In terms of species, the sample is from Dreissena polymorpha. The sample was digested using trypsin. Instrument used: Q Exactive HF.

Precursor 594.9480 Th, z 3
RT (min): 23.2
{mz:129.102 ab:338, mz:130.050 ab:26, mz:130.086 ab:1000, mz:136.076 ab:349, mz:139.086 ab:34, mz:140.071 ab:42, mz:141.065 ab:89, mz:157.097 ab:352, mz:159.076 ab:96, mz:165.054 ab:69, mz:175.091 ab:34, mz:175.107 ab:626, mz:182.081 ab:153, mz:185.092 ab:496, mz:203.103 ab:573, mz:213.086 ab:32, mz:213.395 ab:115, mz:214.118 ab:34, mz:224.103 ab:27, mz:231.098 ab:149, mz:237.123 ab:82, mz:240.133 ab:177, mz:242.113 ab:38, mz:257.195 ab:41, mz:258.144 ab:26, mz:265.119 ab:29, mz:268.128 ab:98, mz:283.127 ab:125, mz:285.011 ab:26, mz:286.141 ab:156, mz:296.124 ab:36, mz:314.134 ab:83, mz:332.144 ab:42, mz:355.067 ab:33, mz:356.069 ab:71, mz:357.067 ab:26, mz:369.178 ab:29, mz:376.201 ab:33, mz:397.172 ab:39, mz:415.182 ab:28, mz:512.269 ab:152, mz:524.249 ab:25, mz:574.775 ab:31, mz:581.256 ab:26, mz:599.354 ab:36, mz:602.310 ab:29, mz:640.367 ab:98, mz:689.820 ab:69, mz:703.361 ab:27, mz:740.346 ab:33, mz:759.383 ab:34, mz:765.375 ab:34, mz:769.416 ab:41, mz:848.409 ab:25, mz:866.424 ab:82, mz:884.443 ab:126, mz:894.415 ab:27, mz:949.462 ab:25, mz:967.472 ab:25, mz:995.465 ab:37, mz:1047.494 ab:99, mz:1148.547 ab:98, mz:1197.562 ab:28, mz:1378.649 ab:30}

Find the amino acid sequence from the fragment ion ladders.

Charge 3+ and m/z 594.9480 put the neutral mass of the precursor at 1781.822 Da.

Take water plus a proton (19.018) as the start and read the y series from the C-terminus:
y1 182.081: +163.063 = Y
y2 283.127: +101.046 = T
y4 512.269: +229.142 = tentatively K + T, order unknown
y5 640.367: +128.098 = K
y6 769.416: +129.049 = E
y7 884.443: +115.027 = D
y8 1047.494: +163.051 = Y
y9 1148.547: +101.053 = T
y11 1378.649: +230.102 = tentatively E + T, or M + V, order unknown
MH+ - last y ion: 404.18 = an unassigned stretch

So far the sequence reads <404.18><230.102>TYDEK<229.142>TY, with masses in place of the unread parts.

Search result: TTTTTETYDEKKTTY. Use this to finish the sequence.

Gap 404.18 -> TTTT (404.191)
Gap 230.102 -> TE (230.090)
Gap 229.142 -> KT (229.143)
The whole peptide comes to 1781.821 Da, against 1781.822 measured.

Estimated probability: 0.99
Assignments: a2 175.107, b2 203.103, b2-18 185.092, imm(Y) 136.076, internal EK-18 240.133, b3-18 286.141, y1 182.081, y4 512.269, internal TE 231.098, y7 884.443, y2 283.127, y8 1047.494, y5 640.367, y9 1148.547, internal TTE-18 314.134, y7-18 866.424, y11^2+ 689.820, internal TTE 332.144, y6 769.416, y12^2+ 740.346, y6-18^2+ 376.201, internal TE-18 213.086, y9^2+ 574.775, y11 1378.649, y2-18 265.119, internal EK 258.144, y8^2+ 524.249